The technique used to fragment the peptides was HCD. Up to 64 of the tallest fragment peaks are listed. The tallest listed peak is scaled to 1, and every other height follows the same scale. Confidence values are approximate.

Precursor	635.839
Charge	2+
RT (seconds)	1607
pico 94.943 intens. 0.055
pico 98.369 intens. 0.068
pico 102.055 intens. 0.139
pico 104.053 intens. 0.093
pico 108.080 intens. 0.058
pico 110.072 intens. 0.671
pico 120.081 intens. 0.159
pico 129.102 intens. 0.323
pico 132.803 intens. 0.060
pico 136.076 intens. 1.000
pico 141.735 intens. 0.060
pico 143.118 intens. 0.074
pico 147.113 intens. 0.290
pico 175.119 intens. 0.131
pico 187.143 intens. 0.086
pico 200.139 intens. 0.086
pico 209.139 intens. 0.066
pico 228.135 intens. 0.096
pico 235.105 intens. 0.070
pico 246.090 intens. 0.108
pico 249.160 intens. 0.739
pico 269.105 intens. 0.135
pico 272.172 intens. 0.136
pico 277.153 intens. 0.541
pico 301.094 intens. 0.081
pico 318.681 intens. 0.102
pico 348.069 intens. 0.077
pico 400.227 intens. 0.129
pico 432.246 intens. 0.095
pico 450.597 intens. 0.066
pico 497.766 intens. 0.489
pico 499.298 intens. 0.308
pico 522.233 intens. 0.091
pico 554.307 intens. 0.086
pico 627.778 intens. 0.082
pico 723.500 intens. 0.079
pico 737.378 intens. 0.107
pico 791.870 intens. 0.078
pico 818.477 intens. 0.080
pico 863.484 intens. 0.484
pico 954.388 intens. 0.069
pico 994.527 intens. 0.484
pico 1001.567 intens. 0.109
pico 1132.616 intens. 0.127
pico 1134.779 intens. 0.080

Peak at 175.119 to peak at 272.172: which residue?
The interval measures 97.053 and matches proline (P), residue mass 97.053.

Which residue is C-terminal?
That is arginine (R).

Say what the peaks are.
175.119,y1
272.172,y2
400.227,y3
499.298,y4
318.681,y5^2+
863.484,y7
432.246,y7^2+
994.527,y8
497.766,y8^2+
554.307,y9^2+
277.153,b2
522.233,b4
249.160,a2
200.139,NI-CO internal
228.135,NI internal
246.090,MN internal
104.053,M immonium
110.072,H immonium
136.076,Y immonium

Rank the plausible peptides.
YLMNIHVQPR
Est. probability: 0.99

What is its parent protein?
6-phosphofructo-2-kinase/fructose-2,6-bisphosphatase 2 (PFKFB2, O60825), residues 241 to 250 (other genes whose proteins hold it: 1).